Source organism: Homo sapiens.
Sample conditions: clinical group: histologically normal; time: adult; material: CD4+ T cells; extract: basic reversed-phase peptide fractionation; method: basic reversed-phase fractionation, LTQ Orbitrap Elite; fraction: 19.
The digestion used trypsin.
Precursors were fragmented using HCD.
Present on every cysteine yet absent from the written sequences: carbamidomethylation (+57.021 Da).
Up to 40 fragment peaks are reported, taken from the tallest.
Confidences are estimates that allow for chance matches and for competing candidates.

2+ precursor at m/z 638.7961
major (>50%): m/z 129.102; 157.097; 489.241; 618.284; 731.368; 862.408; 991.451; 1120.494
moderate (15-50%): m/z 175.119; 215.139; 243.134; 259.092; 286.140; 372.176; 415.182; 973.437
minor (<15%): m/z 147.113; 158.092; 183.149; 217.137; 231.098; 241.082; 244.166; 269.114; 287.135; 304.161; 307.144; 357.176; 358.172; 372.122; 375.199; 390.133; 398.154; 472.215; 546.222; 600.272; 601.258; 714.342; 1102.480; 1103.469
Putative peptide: [Carbamyl]-IEEMLENAER - 0.99
Precursor error: +0.9 ppm
Bond coverage: 9 of 9
From protein: Double-strand break repair protein MRE11 (MRE11, P49959)
Protein positions: 340-349
Measured neutral mass: 1275.578 Da
Peaks accounted for:
175.12 y1
304.16 y2
375.20 y3
489.24 y4
618.28 y5
731.37 y6
862.41 y7
991.45 y8
1120.49 y9
157.10 b1
286.14 b2
415.18 b3
546.22 b4
973.44 b8
1102.48 b9
158.09 y1-NH3
287.14 y2-NH3
358.17 y3-NH3
472.22 y4-NH3
600.27 y5-H2O
601.26 y5-NH3
714.34 y6-NH3
1103.47 y9-NH3
129.10 a1
215.14 int LE-CO
231.10 int EE-CO
241.08 int EE-H2O
243.13 int LE
259.09 int EE
357.18 int LEN
372.12 int EEM-H2O
390.13 int EEM